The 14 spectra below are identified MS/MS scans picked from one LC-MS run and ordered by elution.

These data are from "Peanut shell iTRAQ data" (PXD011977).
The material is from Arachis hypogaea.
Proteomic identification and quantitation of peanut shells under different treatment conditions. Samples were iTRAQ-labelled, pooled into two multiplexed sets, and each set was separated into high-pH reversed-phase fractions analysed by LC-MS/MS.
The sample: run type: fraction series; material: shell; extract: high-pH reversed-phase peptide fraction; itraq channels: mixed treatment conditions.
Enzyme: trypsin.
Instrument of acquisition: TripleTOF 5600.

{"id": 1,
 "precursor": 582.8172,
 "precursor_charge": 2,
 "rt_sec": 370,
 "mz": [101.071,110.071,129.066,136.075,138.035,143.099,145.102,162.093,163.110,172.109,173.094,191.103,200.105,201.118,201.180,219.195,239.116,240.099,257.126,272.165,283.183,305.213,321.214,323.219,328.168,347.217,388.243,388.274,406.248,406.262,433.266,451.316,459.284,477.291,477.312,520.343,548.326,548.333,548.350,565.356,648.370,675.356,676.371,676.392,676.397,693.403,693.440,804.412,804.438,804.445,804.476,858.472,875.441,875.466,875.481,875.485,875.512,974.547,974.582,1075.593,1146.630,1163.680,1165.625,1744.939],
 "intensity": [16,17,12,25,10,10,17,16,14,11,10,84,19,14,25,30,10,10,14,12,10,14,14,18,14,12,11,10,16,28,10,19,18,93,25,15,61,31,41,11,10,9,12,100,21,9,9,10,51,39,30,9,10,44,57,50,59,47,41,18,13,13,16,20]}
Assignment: (itraq8)-TAAQQAVTA
Chance of being right: 99%
Competing matches: none
Measured neutral mass: 1163.620 Da
Peaks accounted for: 101.071 is imm(Q); 173.094 is y2-H2O; 191.103 is y2; 272.165 is y3-H2O; 305.213 is intact tag; 406.262 is b1; 459.284 is b2-H2O; 477.291 is b2; 520.343 is a3; 548.333 is b3; 676.392 is b4; 804.445 is b5; 858.472 is b6-NH3; 875.485 is b6; 974.547 is b7; 1075.593 is b8

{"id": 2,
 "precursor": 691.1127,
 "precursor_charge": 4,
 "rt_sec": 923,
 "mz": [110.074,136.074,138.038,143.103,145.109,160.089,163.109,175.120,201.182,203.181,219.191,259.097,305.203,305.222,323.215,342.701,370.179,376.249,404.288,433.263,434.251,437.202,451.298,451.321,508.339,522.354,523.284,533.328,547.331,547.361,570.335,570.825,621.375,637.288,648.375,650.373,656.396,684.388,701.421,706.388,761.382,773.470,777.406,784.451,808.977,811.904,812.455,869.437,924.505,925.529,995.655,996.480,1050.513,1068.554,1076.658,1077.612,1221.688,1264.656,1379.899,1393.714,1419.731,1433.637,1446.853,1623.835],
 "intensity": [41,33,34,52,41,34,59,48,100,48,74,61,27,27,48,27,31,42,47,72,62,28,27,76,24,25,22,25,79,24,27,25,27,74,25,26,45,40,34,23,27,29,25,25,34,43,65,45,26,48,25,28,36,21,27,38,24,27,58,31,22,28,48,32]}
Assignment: (itraq8)-ELHQLVDTQEGVEEGREGK(itraq8)
Chance of being right: 99%
Competing matches: none
Measured neutral mass: 2760.422 Da
Peaks accounted for: 110.074 is imm(H); 342.701 is b3 2+; 434.251 is b1; 451.321 is y1; 508.339 is y2; 547.331 is b2; 656.396 is a3; 684.388 is b3; 761.382 is y11 2+; 784.451 is a4; 811.904 is y12 2+; 812.455 is b4; 869.437 is y13 2+; 925.529 is b5; 1264.656 is y9; 1393.714 is y10

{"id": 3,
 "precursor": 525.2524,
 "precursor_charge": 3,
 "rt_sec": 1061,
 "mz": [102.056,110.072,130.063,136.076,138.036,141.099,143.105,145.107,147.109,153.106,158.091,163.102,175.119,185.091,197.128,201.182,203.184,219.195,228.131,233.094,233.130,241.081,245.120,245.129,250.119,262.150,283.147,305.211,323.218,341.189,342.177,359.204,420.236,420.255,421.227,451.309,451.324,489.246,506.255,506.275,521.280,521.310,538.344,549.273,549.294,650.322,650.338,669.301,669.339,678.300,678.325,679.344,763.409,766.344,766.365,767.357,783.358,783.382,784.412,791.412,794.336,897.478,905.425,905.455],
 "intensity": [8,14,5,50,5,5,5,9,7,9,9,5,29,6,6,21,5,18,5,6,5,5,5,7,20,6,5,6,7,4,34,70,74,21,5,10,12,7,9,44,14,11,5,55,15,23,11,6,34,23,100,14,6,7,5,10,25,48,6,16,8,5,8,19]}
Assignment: (itraq8)-DEEINYFPSR
Chance of being right: 99%
Competing matches: none
Measured neutral mass: 1572.735 Da
Peaks accounted for: 102.056 is imm(E); 136.076 is imm(Y); 158.091 is y1-NH3; 175.119 is y1; 185.091 is int. PS; 245.120 is y2-NH3; 245.129 is y4-NH3 2+; 262.150 is y2; 305.211 is intact tag; 341.189 is y3-H2O; 342.177 is y3-NH3; 359.204 is y3; 420.236 is b1; 489.246 is y4-NH3; 506.275 is y4; 521.280 is a2; 549.273 is b2; 650.322 is a3; 669.339 is y5; 678.325 is b3; 763.409 is a4; 766.344 is y6-NH3; 783.382 is y6; 791.412 is b4; 905.455 is b5

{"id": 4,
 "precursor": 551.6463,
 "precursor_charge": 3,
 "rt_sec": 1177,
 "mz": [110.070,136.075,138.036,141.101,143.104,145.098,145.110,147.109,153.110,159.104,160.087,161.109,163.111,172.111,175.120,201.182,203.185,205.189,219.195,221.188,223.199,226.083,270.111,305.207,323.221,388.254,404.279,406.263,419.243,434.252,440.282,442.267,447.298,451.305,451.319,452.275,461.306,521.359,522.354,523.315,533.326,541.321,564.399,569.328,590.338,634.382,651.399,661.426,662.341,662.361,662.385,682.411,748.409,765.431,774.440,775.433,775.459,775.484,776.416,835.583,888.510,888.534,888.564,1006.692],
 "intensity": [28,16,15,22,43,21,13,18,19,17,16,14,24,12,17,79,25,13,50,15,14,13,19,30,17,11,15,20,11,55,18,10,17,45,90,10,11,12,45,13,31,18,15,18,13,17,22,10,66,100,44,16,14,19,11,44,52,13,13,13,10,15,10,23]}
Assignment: (itraq8)-EVELLNEAK(itraq8)
Chance of being right: 99%
Competing matches: none
Measured neutral mass: 1651.917 Da
Peaks accounted for: 406.263 is a1; 434.252 is b1; 451.319 is y1; 522.354 is y2; 533.326 is b2; 634.382 is a3; 651.399 is y3; 662.361 is b3; 748.409 is y4-NH3; 765.431 is y4; 775.459 is b4; 888.534 is b5

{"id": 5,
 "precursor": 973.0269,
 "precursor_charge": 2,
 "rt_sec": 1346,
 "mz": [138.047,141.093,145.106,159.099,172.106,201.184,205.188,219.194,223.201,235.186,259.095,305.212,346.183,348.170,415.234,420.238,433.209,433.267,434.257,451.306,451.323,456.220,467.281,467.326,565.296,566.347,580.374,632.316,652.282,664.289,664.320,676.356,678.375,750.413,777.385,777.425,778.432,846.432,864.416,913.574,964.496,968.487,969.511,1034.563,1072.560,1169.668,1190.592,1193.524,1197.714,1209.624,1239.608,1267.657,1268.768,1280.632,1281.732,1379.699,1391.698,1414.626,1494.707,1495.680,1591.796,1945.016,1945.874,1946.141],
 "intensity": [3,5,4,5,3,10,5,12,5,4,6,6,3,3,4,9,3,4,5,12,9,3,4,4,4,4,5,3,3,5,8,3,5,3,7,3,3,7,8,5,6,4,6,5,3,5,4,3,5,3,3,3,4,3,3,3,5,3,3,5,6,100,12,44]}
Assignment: (itraq8)-DEDISPFTAVDK(itraq8)
Chance of being right: 90%
Competing matches: none
Measured neutral mass: 1944.039 Da
Peaks accounted for: 305.212 is intact tag; 420.238 is b1; 451.323 is y1; 566.347 is y2; 664.320 is b3; 777.385 is b4; 864.416 is b5; 964.496 is precursor-NH3 2+; 1280.632 is b9; 1281.732 is y9; 1379.699 is b10; 1494.707 is b11

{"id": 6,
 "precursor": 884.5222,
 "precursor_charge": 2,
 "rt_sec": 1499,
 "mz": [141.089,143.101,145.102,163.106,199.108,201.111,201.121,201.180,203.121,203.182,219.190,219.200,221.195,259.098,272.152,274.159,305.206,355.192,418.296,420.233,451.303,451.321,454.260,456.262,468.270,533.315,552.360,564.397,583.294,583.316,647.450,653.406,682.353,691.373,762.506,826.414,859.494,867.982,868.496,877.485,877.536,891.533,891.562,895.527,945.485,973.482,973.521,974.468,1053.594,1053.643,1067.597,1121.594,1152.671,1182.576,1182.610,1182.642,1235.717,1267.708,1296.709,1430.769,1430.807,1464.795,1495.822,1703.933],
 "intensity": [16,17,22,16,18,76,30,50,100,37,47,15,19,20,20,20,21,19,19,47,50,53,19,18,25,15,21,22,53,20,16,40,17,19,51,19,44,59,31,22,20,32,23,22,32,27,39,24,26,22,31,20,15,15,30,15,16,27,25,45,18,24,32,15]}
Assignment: (itraq8)-DISASVPFPVK(itraq8)
Chance of being right: 90%
Competing matches: none
Measured neutral mass: 1767.030 Da
Peaks accounted for: 420.233 is b1; 451.321 is y1; 533.315 is b2; 647.450 is y3; 691.373 is b4; 859.494 is b6-H2O; 877.485 is b6; 891.562 is y5; 1121.594 is b8; 1235.717 is y9

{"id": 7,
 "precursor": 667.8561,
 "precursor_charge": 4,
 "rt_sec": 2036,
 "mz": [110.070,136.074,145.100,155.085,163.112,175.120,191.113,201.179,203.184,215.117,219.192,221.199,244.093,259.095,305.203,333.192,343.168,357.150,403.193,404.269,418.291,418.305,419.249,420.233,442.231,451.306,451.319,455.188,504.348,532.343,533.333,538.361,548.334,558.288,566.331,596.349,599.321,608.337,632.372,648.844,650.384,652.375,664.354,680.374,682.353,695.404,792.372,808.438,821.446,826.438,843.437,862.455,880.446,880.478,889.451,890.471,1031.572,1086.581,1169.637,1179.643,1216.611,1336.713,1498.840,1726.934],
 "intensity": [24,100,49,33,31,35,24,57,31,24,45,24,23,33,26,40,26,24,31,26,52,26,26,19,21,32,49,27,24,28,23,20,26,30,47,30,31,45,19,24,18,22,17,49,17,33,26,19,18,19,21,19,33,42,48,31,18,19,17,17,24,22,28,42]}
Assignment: (itraq8)-LMTETPHTVLALDVYNDK(itraq8)
Chance of being right: 90%
Competing matches: none
Measured neutral mass: 2667.395 Da
Peaks accounted for: 110.070 is imm(H); 136.074 is imm(Y); 418.291 is b1; 451.319 is y1; 548.334 is y2-H2O; 599.321 is b8-H2O 2+; 632.372 is b3-H2O; 648.844 is b9-H2O 2+; 650.384 is b3; 826.438 is y4-NH3; 843.437 is y4; 862.455 is b5-H2O; 880.478 is b5; 1498.840 is b11; 1726.934 is b13

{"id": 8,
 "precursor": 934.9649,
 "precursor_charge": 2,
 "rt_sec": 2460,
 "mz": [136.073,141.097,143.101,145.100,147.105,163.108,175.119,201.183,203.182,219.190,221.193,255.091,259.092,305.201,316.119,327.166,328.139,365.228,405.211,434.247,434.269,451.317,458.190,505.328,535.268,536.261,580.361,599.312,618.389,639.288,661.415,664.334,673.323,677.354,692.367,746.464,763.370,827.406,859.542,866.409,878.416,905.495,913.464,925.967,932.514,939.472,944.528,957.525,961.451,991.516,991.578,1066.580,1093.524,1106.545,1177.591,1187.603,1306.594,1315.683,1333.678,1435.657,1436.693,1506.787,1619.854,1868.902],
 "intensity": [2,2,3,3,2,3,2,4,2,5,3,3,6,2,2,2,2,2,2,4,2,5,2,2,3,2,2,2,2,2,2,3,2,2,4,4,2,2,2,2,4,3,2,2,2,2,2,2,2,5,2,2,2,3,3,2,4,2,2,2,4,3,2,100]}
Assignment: (itraq8)-EEEADTLIEQMTR
Chance of being right: 90%
Competing matches: none
Measured neutral mass: 1867.915 Da
Peaks accounted for: 175.119 is y1; 434.247 is b1; 535.268 is y4; 664.334 is a3; 763.370 is b4; 878.416 is b5; 925.967 is precursor-H2O 2+; 961.451 is b6-H2O; 991.516 is y8; 1106.545 is y9; 1177.591 is y10; 1187.603 is b8-H2O; 1435.657 is y12; 1868.902 is precursor

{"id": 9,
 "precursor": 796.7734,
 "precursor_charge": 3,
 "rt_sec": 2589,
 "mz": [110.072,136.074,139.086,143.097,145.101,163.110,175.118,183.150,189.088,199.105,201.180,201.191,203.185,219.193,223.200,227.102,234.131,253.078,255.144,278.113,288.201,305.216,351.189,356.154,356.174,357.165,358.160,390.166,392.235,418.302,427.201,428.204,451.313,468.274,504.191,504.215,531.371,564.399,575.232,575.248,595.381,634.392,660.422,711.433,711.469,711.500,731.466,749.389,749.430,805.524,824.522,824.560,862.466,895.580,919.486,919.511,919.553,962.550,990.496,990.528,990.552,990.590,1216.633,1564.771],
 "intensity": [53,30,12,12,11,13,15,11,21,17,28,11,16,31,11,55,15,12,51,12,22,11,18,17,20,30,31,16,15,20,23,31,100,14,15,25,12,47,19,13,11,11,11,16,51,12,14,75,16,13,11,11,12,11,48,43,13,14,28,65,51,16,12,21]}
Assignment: (itraq8)-SLEDLGAPEYNAIFLK(itraq8)
Chance of being right: 99%
Competing matches: none
Measured neutral mass: 2387.298 Da
Peaks accounted for: 136.074 is imm(Y); 358.160 is int. LED; 390.166 is int. PEY; 392.235 is b1; 451.313 is y1; 564.399 is y2; 711.469 is y3; 749.389 is b4; 824.560 is y4; 862.466 is b5; 895.580 is y5; 919.511 is b6; 990.528 is y15-NH3 2+; 990.552 is b7; 1216.633 is b9; 1564.771 is b12

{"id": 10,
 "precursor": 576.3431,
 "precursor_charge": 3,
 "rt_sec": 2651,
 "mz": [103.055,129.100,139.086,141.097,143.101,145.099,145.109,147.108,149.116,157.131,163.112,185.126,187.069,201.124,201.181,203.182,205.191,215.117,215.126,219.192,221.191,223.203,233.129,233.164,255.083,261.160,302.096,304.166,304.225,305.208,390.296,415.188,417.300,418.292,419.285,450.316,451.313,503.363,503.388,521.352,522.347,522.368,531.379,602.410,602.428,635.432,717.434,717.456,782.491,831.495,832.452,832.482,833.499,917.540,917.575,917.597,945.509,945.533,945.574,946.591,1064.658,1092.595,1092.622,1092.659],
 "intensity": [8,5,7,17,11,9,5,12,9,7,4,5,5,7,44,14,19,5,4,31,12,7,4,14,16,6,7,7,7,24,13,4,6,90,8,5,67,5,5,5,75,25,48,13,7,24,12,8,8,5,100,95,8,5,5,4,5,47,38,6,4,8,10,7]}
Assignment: (itraq8)-LLADDLFLAK(itraq8)
Chance of being right: 99%
Competing matches: none
Measured neutral mass: 1726.007 Da
Peaks accounted for: 157.131 is int. LA-CO; 185.126 is int. LA; 187.069 is int. AD; 302.096 is int. ADD; 305.208 is intact tag; 390.296 is a1; 418.292 is b1; 451.313 is y1; 503.388 is a2; 522.347 is y2; 531.379 is b2; 602.410 is b3; 635.432 is y3; 717.434 is b4; 782.491 is y4; 832.452 is b5; 945.533 is b6; 1092.622 is b7

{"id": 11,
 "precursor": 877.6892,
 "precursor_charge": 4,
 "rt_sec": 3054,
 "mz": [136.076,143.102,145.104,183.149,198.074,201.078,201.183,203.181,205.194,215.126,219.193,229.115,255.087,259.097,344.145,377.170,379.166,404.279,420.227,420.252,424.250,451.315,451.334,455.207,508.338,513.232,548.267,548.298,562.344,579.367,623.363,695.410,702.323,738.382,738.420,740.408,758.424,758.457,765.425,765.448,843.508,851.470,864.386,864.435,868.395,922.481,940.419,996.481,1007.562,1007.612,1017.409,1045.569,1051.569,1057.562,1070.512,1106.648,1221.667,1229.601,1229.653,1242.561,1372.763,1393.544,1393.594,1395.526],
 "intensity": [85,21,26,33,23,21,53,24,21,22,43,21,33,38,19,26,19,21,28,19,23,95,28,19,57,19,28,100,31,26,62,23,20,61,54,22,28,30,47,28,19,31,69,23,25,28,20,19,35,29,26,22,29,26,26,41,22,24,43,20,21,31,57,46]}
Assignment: (itraq8)-DQPILADGDINEDVDMLENVELGEQK(itraq8)
Chance of being right: 90%
Competing matches: none
Measured neutral mass: 3506.728 Da
Peaks accounted for: 344.145 is int. EDV; 451.315 is y1; 548.298 is b2; 562.344 is y2-NH3; 579.367 is y2; 758.424 is b4; 765.448 is y4; 1007.562 is y6; 1106.648 is y7; 1229.653 is b9

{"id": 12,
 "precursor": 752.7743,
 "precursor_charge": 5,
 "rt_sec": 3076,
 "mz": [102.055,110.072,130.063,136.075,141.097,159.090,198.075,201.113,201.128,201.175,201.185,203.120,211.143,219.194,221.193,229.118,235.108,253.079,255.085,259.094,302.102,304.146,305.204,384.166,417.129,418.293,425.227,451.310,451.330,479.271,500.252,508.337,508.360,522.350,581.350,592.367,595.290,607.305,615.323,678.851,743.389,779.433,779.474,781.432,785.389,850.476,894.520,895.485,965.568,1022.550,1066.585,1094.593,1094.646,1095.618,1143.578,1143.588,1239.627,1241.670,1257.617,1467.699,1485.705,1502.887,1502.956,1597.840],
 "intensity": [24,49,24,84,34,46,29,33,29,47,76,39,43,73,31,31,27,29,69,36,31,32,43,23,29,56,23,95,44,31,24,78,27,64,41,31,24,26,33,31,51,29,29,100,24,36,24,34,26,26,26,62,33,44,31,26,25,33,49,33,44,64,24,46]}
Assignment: (itraq8)-SVTLHDEGNVELWDLSSNFVFSENDIGK(itraq8)
Chance of being right: 90%
Competing matches: none
Measured neutral mass: 3758.835 Da
Peaks accounted for: 102.055 is imm(E); 110.072 is imm(H); 159.090 is imm(W); 451.310 is y1; 479.271 is b6 2+; 508.337 is y2; 592.367 is b3; 678.851 is b10 2+; 743.389 is b11 2+; 1066.585 is y7; 1143.588 is b8; 1239.627 is b9-H2O; 1257.617 is b9
Probably mixed in: (itraq8)-LYAEIAEFYAEQAK(itraq8) (3+, m/z 752.07): 522.350 is y2; 781.432 is b4; 894.520 is b5; 1094.593 is b7; 1241.670 is b8

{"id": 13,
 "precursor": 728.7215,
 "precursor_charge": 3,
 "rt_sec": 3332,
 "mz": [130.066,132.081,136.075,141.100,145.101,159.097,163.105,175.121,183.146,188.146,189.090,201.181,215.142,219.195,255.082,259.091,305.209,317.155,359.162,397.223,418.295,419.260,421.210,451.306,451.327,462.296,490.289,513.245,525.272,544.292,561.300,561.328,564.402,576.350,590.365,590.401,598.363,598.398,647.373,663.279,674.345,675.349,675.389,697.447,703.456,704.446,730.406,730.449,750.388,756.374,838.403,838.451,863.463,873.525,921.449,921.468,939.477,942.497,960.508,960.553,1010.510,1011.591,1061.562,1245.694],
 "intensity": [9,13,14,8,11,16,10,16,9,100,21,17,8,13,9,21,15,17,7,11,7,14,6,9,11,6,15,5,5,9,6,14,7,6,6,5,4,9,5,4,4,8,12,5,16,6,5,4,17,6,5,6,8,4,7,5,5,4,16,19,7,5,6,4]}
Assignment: (itraq8)-NAANYTALTPLWFLER
Chance of being right: 99%
Competing matches: none
Measured neutral mass: 2183.143 Da
Peaks accounted for: 136.075 is imm(Y); 175.121 is y1; 305.209 is intact tag; 397.223 is int. PLW; 419.260 is b1; 462.296 is a2; 490.289 is b2; 544.292 is b3-NH3; 561.328 is b3; 750.388 is y5; 863.463 is y6; 921.468 is b6-H2O; 939.477 is b6; 942.497 is y7-H2O; 960.508 is y7; 1010.510 is b7; 1061.562 is y8; 1245.694 is y10

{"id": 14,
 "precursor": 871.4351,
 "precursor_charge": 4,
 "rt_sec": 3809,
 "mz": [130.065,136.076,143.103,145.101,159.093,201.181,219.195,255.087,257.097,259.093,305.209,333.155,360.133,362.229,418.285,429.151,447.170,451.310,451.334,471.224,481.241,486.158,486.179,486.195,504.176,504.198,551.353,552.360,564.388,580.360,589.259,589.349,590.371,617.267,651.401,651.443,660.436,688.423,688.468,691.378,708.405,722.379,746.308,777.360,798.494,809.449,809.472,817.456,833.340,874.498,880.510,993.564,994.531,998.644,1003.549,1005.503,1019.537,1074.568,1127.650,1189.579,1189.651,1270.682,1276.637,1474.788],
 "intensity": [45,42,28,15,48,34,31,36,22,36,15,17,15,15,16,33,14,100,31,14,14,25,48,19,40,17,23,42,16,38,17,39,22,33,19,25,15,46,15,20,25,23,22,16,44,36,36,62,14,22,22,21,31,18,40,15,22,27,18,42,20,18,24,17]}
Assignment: (itraq8)-GLNVEGEADSWDFGVGAGFYLNATQEK(itraq8)
Chance of being right: 99%
Competing matches: none
Measured neutral mass: 3481.711 Da
Peaks accounted for: 136.076 is imm(Y); 159.093 is imm(W); 305.209 is intact tag; 333.155 is int. GAGF; 362.229 is b1; 451.310 is y1; 481.241 is int. GFYL; 580.360 is y2; 589.349 is b3; 688.423 is b4; 691.378 is y3-NH3; 708.405 is y3; 809.472 is y4; 817.456 is b5; 874.498 is b6; 880.510 is y5; 994.531 is y6; 1003.549 is b7; 1074.568 is b8; 1189.579 is b9; 1270.682 is y8; 1276.637 is b10; 1474.788 is y10